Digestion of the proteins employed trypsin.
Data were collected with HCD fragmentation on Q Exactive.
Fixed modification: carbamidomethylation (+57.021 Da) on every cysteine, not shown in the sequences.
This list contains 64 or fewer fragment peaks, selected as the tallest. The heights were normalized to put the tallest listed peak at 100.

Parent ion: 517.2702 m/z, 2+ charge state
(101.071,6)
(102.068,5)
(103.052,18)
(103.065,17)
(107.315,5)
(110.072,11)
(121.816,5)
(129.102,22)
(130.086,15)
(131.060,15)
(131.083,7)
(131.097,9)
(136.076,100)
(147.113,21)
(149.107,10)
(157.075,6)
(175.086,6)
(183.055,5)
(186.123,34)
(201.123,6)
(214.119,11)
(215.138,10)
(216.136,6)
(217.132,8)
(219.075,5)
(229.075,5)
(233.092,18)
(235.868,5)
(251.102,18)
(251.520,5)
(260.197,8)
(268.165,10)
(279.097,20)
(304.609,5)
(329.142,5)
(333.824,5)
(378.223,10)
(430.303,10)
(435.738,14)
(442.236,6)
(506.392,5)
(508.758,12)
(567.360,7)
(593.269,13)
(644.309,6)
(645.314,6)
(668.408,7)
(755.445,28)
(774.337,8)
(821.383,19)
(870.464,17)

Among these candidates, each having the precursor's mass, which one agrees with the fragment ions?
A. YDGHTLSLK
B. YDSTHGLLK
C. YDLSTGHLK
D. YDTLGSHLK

The answer is B. The counts of b and y ions that match are 8 for A, 11 for B, 8 for C and 8 for D.

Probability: 99%
Peak annotations:
ion	m/z
imm(H)	110.072
y1-H2O	129.102
y1-NH3	130.086
imm(Y)	136.076
y1	147.113
a2	251.102
y2	260.197
b2	279.097
y7(2+)	378.223
y4	430.303
y8(2+)	435.738
parent-NH3(2+)	508.758
y5	567.360
y6	668.408
y7	755.445
b7	774.337
y8	870.464